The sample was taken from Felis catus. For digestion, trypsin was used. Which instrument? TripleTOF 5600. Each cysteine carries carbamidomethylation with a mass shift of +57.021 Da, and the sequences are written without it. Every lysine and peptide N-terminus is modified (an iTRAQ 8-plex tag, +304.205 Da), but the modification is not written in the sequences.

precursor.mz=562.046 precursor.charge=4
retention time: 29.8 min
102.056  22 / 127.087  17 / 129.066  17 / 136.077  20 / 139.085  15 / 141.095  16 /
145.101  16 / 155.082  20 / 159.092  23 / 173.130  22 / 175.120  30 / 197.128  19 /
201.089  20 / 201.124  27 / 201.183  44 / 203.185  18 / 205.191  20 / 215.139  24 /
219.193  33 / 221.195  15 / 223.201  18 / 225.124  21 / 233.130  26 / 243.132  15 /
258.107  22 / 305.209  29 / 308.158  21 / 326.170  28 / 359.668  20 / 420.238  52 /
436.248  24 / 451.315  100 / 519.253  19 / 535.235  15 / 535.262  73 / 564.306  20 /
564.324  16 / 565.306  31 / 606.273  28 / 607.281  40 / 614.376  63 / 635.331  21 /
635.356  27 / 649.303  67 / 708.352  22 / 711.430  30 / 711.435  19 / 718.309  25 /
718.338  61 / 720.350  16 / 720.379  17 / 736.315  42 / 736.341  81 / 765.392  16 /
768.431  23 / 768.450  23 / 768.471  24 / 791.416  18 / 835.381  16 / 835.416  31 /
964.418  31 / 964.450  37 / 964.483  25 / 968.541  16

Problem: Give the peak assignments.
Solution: 451.315 y1+ | 614.376 y2+ | 711.435 y3+ | 768.450 y4+ | 968.541 y6+ | 420.238 b1+ | 535.262 b2+ | 649.303 b3+ | 736.341 b4+ | 835.416 b5+ | 964.450 b6+ | 718.338 b4-H2O+ | 258.107 int. AEG | 102.056 Imm-E | 136.077 Imm-Y

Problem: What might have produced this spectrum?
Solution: DDNSVELTVAEGPYK
Probability correct: 0.99
Alternative assignments: none close

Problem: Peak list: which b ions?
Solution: b1, b2, b3, b4, b5 and b6.

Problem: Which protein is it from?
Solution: Glucosidase II alpha subunit (GANAB, A0ABI8ARR4), residues 134 to 148.

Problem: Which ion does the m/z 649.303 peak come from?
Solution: m/z 649.303 represents b3+, namely the first 3 residues (DDN), charge 1+.

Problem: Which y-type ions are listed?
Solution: y1, y2, y3, y4 and y6.